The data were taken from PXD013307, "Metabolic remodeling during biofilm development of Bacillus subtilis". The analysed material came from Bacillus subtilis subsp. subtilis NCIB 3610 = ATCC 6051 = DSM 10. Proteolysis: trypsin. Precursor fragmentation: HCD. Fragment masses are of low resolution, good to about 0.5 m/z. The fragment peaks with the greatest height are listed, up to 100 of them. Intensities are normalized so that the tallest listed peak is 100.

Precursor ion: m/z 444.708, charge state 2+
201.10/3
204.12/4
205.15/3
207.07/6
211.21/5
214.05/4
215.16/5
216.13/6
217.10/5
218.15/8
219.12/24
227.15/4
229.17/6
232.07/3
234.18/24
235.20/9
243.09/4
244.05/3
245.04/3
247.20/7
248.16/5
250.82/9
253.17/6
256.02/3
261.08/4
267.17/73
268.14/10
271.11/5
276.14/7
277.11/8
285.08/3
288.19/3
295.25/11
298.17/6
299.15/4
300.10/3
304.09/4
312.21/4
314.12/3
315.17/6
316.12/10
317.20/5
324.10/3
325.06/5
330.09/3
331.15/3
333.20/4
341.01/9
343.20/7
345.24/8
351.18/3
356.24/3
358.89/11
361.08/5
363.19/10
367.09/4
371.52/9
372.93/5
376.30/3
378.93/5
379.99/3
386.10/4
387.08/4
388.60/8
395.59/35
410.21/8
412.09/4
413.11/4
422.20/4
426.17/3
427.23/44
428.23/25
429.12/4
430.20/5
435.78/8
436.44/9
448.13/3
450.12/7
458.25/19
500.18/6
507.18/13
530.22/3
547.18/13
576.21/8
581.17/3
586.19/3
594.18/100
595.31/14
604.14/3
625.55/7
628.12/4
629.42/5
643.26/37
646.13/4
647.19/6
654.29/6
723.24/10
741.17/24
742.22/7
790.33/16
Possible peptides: {"FFSGSESK": "very high"}
Modifications: none
Formula: C40H57N9O14
Share of listed intensity explained: 33%
Cleavages seen: 5 of 7
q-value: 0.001
Residues the ladder does not order: G4-S5, S7-K8
Peak labels:
594.18 → y6
267.17 → a2
234.18 → y2
741.17 → y7
595.31 → y6 13C
507.18 → y5
295.25 → b2
723.24 → y7-H2O
363.19 → y3
277.11 → b2-H2O
576.21 → y6-H2O
435.78 → p-H2O(2+)